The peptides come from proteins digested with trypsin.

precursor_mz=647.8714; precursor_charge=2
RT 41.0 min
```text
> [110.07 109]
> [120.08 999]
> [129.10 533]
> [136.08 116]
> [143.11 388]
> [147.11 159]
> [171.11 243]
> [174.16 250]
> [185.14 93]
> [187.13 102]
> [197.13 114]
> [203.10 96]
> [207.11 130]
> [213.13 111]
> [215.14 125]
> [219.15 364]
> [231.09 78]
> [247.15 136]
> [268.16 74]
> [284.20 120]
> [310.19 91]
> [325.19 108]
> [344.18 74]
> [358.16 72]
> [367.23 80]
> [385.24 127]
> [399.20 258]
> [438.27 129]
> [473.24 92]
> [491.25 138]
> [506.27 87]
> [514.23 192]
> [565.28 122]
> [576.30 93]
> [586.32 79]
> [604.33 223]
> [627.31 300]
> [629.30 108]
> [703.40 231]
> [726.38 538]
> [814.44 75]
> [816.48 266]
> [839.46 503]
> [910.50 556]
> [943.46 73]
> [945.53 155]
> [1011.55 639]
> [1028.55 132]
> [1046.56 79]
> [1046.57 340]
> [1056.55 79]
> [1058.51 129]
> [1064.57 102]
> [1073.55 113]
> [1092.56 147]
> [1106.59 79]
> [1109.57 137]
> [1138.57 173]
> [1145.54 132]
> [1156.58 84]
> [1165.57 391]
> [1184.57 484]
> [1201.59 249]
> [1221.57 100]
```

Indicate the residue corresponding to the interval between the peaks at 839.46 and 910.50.
Spacing 71.04 -> alanine (A), residue mass 71.04.

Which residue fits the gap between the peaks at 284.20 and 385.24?
The residue matching the gap of 101.04 is threonine (T), residue mass 101.05.

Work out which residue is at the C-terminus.
The residue is lysine (K).

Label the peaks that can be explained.
147.11 = y1; 514.23 = y4; 627.31 = y5; 726.38 = y6; 839.46 = y7; 910.50 = y8; 1011.55 = y9; 171.11 = b2; 284.20 = b3; 385.24 = b4; 129.10 = y1-H2O; 438.27 = b5-H2O; 110.07 = imm H

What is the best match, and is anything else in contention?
{"GLLTAIVIDHDK": "almost certain"}